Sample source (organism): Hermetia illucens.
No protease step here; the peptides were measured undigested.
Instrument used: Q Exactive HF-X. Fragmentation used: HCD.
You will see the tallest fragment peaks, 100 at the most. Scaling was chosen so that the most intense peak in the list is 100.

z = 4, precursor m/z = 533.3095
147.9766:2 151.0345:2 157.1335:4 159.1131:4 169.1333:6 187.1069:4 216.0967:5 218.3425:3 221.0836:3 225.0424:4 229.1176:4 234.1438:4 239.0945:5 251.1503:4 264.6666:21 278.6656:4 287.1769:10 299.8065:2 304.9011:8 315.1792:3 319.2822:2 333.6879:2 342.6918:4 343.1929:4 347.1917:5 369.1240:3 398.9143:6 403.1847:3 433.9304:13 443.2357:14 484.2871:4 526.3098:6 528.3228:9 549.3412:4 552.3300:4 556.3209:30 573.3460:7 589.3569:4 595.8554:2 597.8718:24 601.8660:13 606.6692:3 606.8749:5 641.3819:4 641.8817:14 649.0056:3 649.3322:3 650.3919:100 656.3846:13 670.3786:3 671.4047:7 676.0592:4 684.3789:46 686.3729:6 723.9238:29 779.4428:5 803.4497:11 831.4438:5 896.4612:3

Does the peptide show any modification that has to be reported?
No, nothing to report.

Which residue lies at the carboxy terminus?
S, serine.

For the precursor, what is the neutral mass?
The value is 2129.209 Da, the product of (m/z − 1.00728) and 4.

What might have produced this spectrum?
SARAGLQFPVGRIHRHLKS
Confidence: secure

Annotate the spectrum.
y11++ (650.3919), b7+ (684.3789), b6+ (556.3209), y12++ (723.9238), y11-NH3++ (641.8817), b5+ (443.2357), a7+ (656.3846), y11+++ (433.9304), y10++ (601.8660), a8+ (803.4497), a6+ (528.3228), b8+ (831.4438), y13-NH3++ (779.4428), y11-H2O++ (641.3819), y9++ (552.3300), b6++ (278.6656), b7++ (342.6918), internal IH (251.1503), y4+ (484.2871), y2+ (234.1438), b3+ (315.1792), b7-H2O++ (333.6879)

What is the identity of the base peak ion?
At m/z 650.3919 the ion is y11++, which denotes the last 11 residues (PVGRIHRHLKS), charge 2+.

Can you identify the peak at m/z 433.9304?
Ion y11+++ is the peak at m/z 433.9304: the last 11 residues (PVGRIHRHLKS), charge 3+.

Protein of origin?
Histone H2A (HERILL_LOCUS12911, A0A7R8V2G8), residues 21 to 39.